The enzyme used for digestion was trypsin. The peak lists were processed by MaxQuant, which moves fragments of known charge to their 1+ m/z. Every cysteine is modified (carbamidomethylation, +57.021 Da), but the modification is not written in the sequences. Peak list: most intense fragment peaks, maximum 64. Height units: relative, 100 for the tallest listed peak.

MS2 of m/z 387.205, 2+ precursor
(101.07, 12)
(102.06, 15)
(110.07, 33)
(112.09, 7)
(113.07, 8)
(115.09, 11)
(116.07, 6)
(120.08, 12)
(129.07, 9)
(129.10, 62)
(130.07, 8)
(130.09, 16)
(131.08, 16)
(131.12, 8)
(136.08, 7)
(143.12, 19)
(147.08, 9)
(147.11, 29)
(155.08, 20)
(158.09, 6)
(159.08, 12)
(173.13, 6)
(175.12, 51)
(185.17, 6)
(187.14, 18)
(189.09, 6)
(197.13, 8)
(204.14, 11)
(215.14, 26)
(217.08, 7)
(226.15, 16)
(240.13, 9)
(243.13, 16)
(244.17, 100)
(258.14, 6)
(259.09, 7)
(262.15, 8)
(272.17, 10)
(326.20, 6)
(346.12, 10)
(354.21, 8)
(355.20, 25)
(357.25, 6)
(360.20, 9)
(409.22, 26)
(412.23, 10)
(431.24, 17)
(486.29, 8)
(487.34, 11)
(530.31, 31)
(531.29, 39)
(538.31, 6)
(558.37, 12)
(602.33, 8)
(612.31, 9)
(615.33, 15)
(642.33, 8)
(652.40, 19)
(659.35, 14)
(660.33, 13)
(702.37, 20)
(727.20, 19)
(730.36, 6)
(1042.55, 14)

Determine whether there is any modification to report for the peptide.
None.

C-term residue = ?
The residue is lysine (K).

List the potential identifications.
* ASEEIPK (prob. 99%)

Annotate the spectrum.
244.17 [y2] | 129.10 [y1-H2O] | 147.11 [y1] | 702.37 [y6] | 130.09 [y1-NH3] | 131.08 [a2] | 226.15 [y2-H2O] | 102.06 [Imm-E] | 615.33 [y5] | 159.08 [b2] | 346.12 [int SEE] | 486.29 [y4] | 357.25 [y3]

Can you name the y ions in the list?
y1, y2, y3, y4, y5 and y6.

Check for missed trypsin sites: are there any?
None were missed.